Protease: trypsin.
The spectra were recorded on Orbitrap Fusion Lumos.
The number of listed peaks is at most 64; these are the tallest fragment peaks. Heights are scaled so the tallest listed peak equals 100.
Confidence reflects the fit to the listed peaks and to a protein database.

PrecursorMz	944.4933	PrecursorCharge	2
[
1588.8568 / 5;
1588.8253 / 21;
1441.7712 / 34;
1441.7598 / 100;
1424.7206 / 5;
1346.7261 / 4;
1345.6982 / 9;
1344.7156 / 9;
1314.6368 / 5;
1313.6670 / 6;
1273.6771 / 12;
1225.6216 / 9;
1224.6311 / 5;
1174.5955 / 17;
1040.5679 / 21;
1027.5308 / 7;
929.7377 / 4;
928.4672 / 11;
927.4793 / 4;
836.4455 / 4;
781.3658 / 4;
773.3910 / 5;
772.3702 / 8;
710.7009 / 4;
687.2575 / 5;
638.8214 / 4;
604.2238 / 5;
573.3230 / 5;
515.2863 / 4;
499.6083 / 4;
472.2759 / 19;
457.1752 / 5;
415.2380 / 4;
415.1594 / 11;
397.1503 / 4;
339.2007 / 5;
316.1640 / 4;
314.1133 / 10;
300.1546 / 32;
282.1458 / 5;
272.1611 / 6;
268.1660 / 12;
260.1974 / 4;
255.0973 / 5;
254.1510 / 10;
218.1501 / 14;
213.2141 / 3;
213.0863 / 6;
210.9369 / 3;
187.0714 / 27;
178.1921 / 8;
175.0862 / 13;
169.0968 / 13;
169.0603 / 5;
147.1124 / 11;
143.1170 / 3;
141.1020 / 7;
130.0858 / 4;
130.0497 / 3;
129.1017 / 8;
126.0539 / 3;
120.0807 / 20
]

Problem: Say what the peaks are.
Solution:
ion	m/z
y1+	147.1124
y2+	218.1501
y5+	515.2863
y7+	772.3702
y8+	928.4672
y9+	1027.5308
y10+	1174.5955
y11+	1273.6771
y12+	1344.7156
y13+	1441.7598
y14+	1588.8253
b2+	187.0714
b3+	300.1546
y1-H2O+	129.1017
y1-NH3+	130.0858
y13-NH3+	1424.7206
b2-H2O+	169.0603
b3-H2O+	282.1458
a3+	272.1611
int. PA-CO	141.1020
int. PA	169.0968
int. PAV	268.1660
int. FPA	316.1640
F immonium	120.0807

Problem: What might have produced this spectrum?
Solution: EGIFPAVFVRPC(cam)PAEAK, probability 0.99

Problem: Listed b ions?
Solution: b2 and b3.

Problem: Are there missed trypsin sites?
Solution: No missed sites.

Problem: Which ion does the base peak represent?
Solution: The m/z 1441.7598 peak is y13+, meaning the last 13 residues (PAVFVRPCPAEAK), charge 1+.